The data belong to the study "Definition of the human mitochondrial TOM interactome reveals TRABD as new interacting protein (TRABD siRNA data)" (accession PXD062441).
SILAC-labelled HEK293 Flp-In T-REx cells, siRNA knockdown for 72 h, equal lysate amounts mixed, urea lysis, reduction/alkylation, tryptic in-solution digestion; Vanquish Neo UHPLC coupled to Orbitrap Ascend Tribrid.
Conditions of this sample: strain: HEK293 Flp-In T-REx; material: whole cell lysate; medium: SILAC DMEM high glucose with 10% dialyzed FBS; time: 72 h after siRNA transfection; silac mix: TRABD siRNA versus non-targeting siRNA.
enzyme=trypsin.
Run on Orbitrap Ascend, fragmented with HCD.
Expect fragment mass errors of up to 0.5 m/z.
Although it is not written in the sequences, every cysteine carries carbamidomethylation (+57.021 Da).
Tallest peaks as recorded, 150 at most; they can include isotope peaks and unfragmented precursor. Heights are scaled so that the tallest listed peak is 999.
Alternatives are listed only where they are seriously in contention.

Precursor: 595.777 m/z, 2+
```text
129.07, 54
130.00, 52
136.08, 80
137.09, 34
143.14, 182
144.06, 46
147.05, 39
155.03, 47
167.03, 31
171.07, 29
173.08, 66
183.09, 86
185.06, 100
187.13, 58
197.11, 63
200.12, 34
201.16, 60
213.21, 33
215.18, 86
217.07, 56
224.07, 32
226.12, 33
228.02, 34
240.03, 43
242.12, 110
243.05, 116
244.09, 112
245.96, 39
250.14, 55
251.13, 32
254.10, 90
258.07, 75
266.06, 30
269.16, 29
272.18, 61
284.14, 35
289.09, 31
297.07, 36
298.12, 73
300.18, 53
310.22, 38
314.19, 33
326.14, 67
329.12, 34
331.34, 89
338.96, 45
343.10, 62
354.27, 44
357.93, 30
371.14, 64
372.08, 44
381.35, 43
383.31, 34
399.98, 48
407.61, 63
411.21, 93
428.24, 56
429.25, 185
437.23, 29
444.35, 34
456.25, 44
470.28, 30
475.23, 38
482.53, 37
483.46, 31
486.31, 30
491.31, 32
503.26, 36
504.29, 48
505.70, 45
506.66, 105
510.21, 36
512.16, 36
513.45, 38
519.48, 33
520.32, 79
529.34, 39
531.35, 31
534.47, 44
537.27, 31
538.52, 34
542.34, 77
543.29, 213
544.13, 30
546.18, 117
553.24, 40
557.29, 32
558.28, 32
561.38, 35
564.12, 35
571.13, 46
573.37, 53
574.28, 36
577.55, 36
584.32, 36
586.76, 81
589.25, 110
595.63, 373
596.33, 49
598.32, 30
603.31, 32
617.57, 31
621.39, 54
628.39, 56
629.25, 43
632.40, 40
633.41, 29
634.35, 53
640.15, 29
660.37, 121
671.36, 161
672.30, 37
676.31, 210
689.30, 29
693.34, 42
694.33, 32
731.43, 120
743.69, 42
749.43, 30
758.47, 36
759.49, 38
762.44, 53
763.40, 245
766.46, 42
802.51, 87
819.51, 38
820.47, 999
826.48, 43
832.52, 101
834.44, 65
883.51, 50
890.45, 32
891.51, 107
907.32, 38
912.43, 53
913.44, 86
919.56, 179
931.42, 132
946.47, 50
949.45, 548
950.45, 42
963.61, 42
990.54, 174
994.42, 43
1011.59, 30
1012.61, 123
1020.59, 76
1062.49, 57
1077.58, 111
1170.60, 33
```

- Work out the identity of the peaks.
  y1 +R[Label:13C(6)15N(4)] at 185.06, y3 +PF at 429.25, y4 +C at 589.25, y5 +S at 676.31, y6 +S at 763.40, y7 +G at 820.47, y8 +E at 949.45, y9 +L at 1062.49, b2 +GA at 129.07, b3 +L at 242.12, b4 +E at 371.14, b5 +G at 428.24, y2-H2O at 314.19, y8-H2O at 931.42, b7-H2O at 584.32, p-H2O 2+ at 586.76, y8 iso1 at 950.45

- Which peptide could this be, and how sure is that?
  1) GALEGSSCPFR[Label:13C(6)15N(4)] (0.99)

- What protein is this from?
  Heme oxygenase 2 (HMOX2, P30519), residues 275 to 285.

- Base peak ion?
  The ion y7 gives the peak at m/z 820.47; it corresponds to the last 7 residues (GSSCPFR), charge 1+.